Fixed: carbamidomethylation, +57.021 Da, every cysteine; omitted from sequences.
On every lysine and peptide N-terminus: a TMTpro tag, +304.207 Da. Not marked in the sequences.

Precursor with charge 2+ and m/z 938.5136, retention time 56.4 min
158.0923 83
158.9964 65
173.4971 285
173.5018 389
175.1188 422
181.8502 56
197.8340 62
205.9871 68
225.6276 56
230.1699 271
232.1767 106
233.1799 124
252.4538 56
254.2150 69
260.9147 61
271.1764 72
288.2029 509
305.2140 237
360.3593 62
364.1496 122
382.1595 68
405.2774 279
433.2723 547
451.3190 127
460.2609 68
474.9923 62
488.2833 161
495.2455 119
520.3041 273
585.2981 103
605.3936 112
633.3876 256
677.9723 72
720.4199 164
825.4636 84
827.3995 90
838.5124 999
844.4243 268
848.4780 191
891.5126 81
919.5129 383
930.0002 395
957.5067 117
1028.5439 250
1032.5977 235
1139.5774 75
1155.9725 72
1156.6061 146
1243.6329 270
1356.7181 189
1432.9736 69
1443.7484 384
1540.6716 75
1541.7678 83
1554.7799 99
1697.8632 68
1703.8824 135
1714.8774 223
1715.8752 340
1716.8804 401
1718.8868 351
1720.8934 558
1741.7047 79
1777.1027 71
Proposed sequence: QSLSQALNQNAELR
Confidence in the match: 99%
Chemical formula: C72[13C]7H135N23[15N]2O27 | Cleavages seen: 10 of 13 | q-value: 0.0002 | Organism: Rattus norvegicus | Neutral mass: 1875.013 Da
Labelled peaks:
158.0923 83 y1-17
158.9964 65 none
173.4971 285 none
173.5018 389 none
175.1188 422 y1
181.8502 56 none
197.8340 62 none
205.9871 68 none
225.6276 56 none
230.1699 271 none
232.1767 106 none
233.1799 124 none
252.4538 56 none
254.2150 69 none
260.9147 61 none
271.1764 72 y2-17
288.2029 509 y2
305.2140 237 intact tag
360.3593 62 none
364.1496 122 none
382.1595 68 none
405.2774 279 a1
433.2723 547 b1
451.3190 127 none
460.2609 68 none
474.9923 62 none
488.2833 161 y4
495.2455 119 none
520.3041 273 b2
585.2981 103 y5-17
605.3936 112 a3
633.3876 256 b3
677.9723 72 none
720.4199 164 b4
825.4636 84 none
827.3995 90 y7-17
838.5124 999 none
844.4243 268 y7
848.4780 191 b5
891.5126 81 none
919.5129 383 b6
930.0002 395 precursor-17(2+)
957.5067 117 y8
1028.5439 250 y9
1032.5977 235 b7
1139.5774 75 y10-17
1155.9725 72 none
1156.6061 146 y10
1243.6329 270 y11
1356.7181 189 y12
1432.9736 69 none
1443.7484 384 y13
1540.6716 75 none
1541.7678 83 none
1554.7799 99 none
1697.8632 68 none
1703.8824 135 none
1714.8774 223 none
1715.8752 340 none
1716.8804 401 none
1718.8868 351 none
1720.8934 558 none
1741.7047 79 none
1777.1027 71 none

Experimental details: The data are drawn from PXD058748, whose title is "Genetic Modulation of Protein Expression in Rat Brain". Organism of origin: Rattus norvegicus. The protein sample was treated with trypsin for digestion. The instrument was Orbitrap Fusion, and the fragmentation method was HCD.